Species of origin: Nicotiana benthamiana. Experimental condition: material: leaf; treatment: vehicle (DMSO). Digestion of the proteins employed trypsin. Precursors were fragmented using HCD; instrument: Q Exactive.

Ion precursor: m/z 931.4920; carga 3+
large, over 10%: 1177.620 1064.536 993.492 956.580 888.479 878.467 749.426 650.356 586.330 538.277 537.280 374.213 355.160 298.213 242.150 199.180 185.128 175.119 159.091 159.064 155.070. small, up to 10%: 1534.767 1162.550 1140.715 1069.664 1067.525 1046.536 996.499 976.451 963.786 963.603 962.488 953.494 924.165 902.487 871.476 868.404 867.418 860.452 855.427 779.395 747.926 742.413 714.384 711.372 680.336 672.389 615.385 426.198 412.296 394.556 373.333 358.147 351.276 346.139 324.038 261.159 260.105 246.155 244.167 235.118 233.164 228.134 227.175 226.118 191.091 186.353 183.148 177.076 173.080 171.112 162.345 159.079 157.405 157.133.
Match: ALLLDQSFISGIGNWIADEVLYQAR
Confidence: secure, 99%
Formula: C128H198N32O38
Bonds covered: 14 of 24
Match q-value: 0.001
Order not fixed by the main ion series: A1-L2, L4-F8, I9-I12, G13-W15
Peak annotations: a2+ at 157.13, imm(W) at 159.09, internal GI at 171.11, y1+ at 175.12, b2+ at 185.13, internal LL-CO at 199.18, internal LL at 227.18, internal GIG at 228.13, internal FI-CO at 233.16, y2+ at 246.16, internal FI at 261.16, b3+ at 298.21, internal GNW at 358.15, y3+ at 374.21, y4+ at 537.28, y5+ at 650.36, y6+ at 749.43, y7-H2O+ at 860.45, y7+ at 878.47, b8+ at 888.48, y8+ at 993.49, y9-H2O+ at 1046.54, y9+ at 1064.54, y10+ at 1177.62, y13+ at 1534.77